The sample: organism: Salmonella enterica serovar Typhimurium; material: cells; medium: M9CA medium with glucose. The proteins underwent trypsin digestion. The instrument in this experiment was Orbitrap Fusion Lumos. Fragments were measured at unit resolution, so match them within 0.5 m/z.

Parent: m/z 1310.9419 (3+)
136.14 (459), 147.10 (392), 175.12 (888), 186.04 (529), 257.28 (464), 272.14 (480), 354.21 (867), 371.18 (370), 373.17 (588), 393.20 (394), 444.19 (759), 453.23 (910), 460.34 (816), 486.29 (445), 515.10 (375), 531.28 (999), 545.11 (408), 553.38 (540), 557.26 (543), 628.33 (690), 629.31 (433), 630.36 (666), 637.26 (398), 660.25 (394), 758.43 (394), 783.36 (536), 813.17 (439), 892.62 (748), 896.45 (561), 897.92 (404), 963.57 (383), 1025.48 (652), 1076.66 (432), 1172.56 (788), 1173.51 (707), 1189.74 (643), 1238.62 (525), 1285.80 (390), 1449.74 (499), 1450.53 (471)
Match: TDHVPPGLSSDELESYNDYDNANLYNDYVVASLIK
Posterior probability: 0.90
PTMs: none; Calculated mass: 3929.8119 Da; Intensity explained: 29%; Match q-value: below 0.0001
Annotated peaks: 531.28 [y5], 453.23 [b4], 354.21 [b3], 460.34 [y4], 892.62 [y8], 630.36 [y6], 373.17 [y3], 136.14 [Y immonium], 147.10 [y1]